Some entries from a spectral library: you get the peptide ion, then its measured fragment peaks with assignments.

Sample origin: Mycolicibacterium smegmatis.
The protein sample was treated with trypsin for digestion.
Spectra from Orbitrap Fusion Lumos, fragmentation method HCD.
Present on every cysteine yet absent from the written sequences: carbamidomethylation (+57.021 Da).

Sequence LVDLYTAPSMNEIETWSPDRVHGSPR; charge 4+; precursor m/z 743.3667
178.223 24
185.164 44 a2
201.122 10 int DL-CO
213.158 17 b2
229.117 7 int DL
247.106 13 int YT-H2O
265.117 5 int YT
299.059 6
318.144 9
328.185 56 b3
392.180 11 int DLY
404.727 7 y7^2
413.273 8 a4
441.269 7 b4
471.267 9
475.218 9
510.767 8 y9^2
546.252 8
554.284 24 y10^2
559.215 9 int PSMNE
576.335 8
583.286 6
647.323 20 y11^2
671.650 7
697.846 30 y12^2
732.345 100 y19^3
756.359 29
762.368 63 y13^2
818.910 34 y14^2
833.427 8
883.430 16 y15^2
883.938 28 y15^2 iso1
940.452 30 y16^2
963.453 6
1006.472 28
1049.488 34 y18^2
1098.014 85 y19^2
1133.535 20 y20^2
1184.058 13 y21^2
1184.561 23 y21^2 iso1
ID confidence: 99%

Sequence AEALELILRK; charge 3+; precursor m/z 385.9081
155.081 42
157.133 86 int AL-CO
173.091 100 a2
173.128 17
175.118 11
185.128 45 int AL
201.086 52 b2
215.138 20 int LE-CO
243.133 27 int LE
265.194 11 y4^2
272.123 12 b3
288.202 15
303.213 17 y2
314.170 22 int EAL
321.736 11 y5^2
377.251 25 y6-H2O^2
401.286 12
416.296 49 y3
421.257 12
477.296 12
478.817 12
514.368 22
529.380 50 y4
573.703 6
642.464 75 y5
643.411 21
753.496 10 y6-H2O
771.506 75 y6
934.491 6
ID confidence: 99%

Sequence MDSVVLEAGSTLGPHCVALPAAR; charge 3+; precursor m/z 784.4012
178.209 38
181.499 21
211.144 18 int LP
228.819 23
247.074 20 b2
253.567 19
284.124 23
310.669 21
316.096 51 b3-H2O
334.105 24 b3
343.196 62
387.168 30
414.244 62 y4
415.163 37 b4-H2O
433.173 27 b4
450.615 23
550.183 27
574.800 33 y11^2
686.820 26
725.380 37 y14^2
753.891 67 y15^2
789.412 79 y16^2
819.913 29
844.926 41 y17-H2O^2
853.930 93 y17^2
910.475 69 y18^2
910.977 100 y18^2 iso1
960.007 47 y19^2
960.510 85 y19^2 iso1
1091.578 36 y10
1148.594 67 y11
1236.654 25
1366.417 25
1609.182 25
ID confidence: 99%